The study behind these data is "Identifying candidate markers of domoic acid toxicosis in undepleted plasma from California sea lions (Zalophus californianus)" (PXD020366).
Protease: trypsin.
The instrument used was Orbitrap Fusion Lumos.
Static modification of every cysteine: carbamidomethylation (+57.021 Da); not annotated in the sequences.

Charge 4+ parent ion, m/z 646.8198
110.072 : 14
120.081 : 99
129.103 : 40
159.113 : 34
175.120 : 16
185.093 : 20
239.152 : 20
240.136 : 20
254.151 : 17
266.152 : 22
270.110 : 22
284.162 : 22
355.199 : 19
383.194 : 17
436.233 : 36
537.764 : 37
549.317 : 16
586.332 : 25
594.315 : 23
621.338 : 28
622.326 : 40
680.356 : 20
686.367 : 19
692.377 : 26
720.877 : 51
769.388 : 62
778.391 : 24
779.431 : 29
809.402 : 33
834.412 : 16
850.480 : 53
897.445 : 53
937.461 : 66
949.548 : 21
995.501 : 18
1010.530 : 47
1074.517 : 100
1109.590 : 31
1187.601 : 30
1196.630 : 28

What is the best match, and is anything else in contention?
  QKPDGIFNEDGPVIHQEMIGGFR (99%)

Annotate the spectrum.
110.072: Imm-H
120.081: Imm-F
175.120: y1
239.152: b2-H2O
240.136: b2-NH3
254.151: int. GPV
270.110: int. PDG
383.194: int. PDGI
436.233: y4
537.764: y9++
549.317: y5
621.338: b6-H2O
622.326: b6-NH3
680.356: y6
720.877: y13++
769.388: b7-NH3
778.391: y14++
809.402: y7
937.461: y8
1074.517: y9
1187.601: y10

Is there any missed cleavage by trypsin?
No, none.

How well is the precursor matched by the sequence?
Error in ppm: -1.5 (calculated m/z 646.8208).

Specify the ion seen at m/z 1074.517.
You are looking at y9 at m/z 1074.517, which corresponds to the last 9 residues (HQEMIGGFR), charge 1+.